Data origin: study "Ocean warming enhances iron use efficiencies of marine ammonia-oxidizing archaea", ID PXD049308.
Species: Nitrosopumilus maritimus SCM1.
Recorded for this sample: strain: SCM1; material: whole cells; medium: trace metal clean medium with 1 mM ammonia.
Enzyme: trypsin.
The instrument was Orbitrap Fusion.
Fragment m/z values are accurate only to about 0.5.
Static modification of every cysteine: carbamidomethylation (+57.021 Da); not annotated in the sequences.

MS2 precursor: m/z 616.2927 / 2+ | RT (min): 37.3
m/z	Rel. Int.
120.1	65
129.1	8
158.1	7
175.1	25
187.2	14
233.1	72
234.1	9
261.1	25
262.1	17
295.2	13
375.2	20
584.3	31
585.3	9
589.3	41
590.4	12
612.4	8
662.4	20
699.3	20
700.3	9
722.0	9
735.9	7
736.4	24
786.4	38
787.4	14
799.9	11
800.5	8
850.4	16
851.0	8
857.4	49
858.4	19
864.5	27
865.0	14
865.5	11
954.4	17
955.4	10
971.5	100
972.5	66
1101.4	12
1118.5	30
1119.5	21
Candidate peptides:
  IFNASDFFDR 99%
Molecular formula: C57H78N14O17
Precursor error: +3.2 ppm
Matched intensity: 70%
Protein: Response regulator receiver protein (Nmar_0978, A9A3E2)
Protein positions: 106-115
Observed mass: 1230.571 Da
Residues whose order the peaks leave open: F7-D9
Fragment annotation: 120.1 [imm(F)], 158.1 [y_1-NH3], 175.1 [y_1], 233.1 [a_2], 261.1 [b_2], 375.2 [b_3], 584.3 [y_4], 585.3 [y_4 iso1], 699.3 [y_5], 700.3 [y_5 iso1], 786.4 [y_6], 787.4 [y_6 iso1], 857.4 [y_7], 858.4 [y_7 iso1], 954.4 [y_8-NH3], 955.4 [y_8-NH3 iso1], 971.5 [y_8], 972.5 [y_8 iso1], 1101.4 [y_9-NH3], 1118.5 [y_9], 1119.5 [y_9 iso1]